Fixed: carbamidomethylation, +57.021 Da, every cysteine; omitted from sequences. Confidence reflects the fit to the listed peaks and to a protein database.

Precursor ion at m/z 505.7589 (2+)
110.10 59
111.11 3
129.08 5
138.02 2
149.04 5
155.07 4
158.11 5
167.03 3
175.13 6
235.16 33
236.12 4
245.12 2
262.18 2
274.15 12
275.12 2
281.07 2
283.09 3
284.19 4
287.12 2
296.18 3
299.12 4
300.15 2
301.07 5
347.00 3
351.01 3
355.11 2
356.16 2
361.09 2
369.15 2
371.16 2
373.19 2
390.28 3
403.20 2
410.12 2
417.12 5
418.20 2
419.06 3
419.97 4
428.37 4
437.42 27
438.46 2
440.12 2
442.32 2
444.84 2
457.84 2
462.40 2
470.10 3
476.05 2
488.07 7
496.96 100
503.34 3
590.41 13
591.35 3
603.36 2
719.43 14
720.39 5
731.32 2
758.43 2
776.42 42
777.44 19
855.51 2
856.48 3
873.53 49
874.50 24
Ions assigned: y(1)-NH3 = 158.11, y(1) = 175.13, b(2) = 235.16, y(2)-NH3 = 245.12, y(2) = 262.18, b(3)-H2O = 274.15, y(3)-NH3 = 373.19, y(3) = 390.28, b(4)-H2O = 403.20, y(8)++ = 437.42, p-H2O++ = 496.96, y(4) = 503.34, y(5) = 590.41, y(5) iso1 = 591.35, b(6)-H2O = 603.36, y(6) = 719.43, y(6) iso1 = 720.39, b(7)-H2O = 731.32, y(7) = 776.42, y(7) iso1 = 777.44, y(8)-NH3 = 856.48, y(8) = 873.53, y(8) iso1 = 874.50
Possible identities:
1. HPGESLQSR, probability 90%
Molecular formula: C41H67N15O15; Protein match: Uncharacterized protein (Tb09.160.4750, Q38ET1); Neutral mass: 1009.503 Da; Order not fixed by the main ion series: none

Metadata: This sample is of Trypanosoma brucei origin. Conditions of this sample: strain: procyclic form 29-13; material: mitochondrial extract; extract: streptavidin pulldown of biotinylated proteins; genotype: RESC6-TurboID, RESC14 RNAi. Proteins were subjected to digestion with trypsin. Acquisition details: instrument Orbitrap Fusion Lumos, fragmentation HCD. Fragment tolerance: 0.5 m/z.